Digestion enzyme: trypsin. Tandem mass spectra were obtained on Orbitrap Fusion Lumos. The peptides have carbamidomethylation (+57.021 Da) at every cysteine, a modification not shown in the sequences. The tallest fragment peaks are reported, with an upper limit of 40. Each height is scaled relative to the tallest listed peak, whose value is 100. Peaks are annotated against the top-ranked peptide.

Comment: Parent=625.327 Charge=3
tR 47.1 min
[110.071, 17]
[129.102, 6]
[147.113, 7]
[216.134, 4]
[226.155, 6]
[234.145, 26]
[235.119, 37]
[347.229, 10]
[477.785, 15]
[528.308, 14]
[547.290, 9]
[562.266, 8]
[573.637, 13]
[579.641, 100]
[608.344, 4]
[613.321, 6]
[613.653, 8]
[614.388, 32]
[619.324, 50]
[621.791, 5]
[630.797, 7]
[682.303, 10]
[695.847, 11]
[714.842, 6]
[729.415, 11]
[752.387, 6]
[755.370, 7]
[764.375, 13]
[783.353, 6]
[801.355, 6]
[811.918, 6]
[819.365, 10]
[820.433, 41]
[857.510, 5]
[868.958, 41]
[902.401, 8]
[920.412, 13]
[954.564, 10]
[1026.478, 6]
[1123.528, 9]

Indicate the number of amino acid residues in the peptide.
Its length is 18 residues.

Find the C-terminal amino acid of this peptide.
Residue: lysine (K).

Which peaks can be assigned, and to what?
147.113 = y1 +K; 234.145 = y2 +S; 347.229 = y3 +I; 614.388 = y6 +PAV; 729.415 = y7 +D; 857.510 = y8 +K; 954.564 = y9 +P; 477.785 = y9++; 528.308 = y10++ +T; 820.433 = y16++; 547.290 = y16+++; 868.958 = y17++ +P; 579.641 = y17+++; 235.119 = b2 +HP; 819.365 = b8; 920.412 = b9 +T; 630.797 = b12++ +PKD; 714.842 = b14++ +PA; 764.375 = b15++ +V; 129.102 = y1-H2O; 216.134 = y2-H2O; 801.355 = b8-H2O; 902.401 = b9-H2O; 621.791 = b12-H2O++; 755.370 = b15-H2O++; 811.918 = b16-H2O++; 619.324 = precursor-H2O+++; 226.155 = int. PK; 608.344 = int. PKDPAV; 110.071 = Imm-H

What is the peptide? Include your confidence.
  HPPVESGDTPKDPAVISK (confidence 99%)